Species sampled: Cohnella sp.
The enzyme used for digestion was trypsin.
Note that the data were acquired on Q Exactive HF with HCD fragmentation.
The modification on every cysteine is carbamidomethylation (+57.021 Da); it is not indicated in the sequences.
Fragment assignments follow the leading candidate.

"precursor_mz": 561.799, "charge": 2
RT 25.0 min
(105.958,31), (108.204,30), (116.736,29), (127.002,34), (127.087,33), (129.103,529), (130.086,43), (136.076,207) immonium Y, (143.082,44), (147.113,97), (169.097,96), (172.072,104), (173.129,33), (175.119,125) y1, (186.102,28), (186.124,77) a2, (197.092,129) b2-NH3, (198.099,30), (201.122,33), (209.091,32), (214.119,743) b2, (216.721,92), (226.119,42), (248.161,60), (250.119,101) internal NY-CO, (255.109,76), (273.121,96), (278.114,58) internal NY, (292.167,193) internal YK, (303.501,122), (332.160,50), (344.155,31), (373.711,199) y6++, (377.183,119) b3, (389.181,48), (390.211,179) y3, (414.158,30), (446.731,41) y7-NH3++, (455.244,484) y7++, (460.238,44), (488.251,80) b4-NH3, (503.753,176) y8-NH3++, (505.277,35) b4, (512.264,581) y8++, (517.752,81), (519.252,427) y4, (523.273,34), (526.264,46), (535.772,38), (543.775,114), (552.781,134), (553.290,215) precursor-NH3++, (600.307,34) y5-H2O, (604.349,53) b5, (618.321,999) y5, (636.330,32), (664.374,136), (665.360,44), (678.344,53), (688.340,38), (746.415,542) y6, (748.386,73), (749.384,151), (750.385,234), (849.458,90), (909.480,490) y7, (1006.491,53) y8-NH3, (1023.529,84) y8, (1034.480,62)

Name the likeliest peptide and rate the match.
VNYKVENTR
How sure: 99%

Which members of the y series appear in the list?
y1, y3, y4, y5, y6, y7 and y8.

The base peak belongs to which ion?
m/z 618.321 is labelled y5, which refers to the last 5 residues (VENTR), charge 1+.